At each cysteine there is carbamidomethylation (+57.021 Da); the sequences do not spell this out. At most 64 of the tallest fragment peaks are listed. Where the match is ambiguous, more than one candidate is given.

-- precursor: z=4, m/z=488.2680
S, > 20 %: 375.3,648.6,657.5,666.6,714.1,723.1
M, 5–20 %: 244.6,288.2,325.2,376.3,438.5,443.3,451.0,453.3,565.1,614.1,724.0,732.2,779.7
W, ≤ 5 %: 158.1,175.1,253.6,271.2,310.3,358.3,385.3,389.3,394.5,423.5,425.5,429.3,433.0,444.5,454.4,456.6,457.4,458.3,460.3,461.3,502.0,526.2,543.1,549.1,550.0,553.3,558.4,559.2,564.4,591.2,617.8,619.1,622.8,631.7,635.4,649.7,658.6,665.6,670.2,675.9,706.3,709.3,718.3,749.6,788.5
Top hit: EQLLREPHLQSMLSLR
Chance of being right: 99%
Competing matches: n/a
Elemental formula: C84H144N26O25S | Mass error: -4.5 ppm | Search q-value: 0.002 | Residues whose order the peaks leave open: E1-Q2, L3-S11
Explained peaks:
175.1 → y(1)
288.2 → y(2)
375.3 → y(3)
565.1 → y(14)(3+)
666.6 → b(11)(2+)
732.2 → b(12)(2+)
614.1 → b(10)-H2O(2+)
657.5 → b(11)-H2O(2+)
723.1 → b(12)-H2O(2+)
376.3 → y(3) M+1

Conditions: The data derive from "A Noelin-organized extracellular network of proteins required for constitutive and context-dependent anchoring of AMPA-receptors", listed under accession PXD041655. Species listed for the study: Mus musculus and Rattus norvegicus. Sample conditions: method: Orbitrap Elite, nanoLC-MS/MS, CID top-10, positive; genotype: wild type; treatment: affinity purification with anti-GluA1-4 antibody mix. The proteins underwent trypsin digestion. Acquired with CID fragmentation. Fragment masses are of low resolution, good to about 0.5 m/z.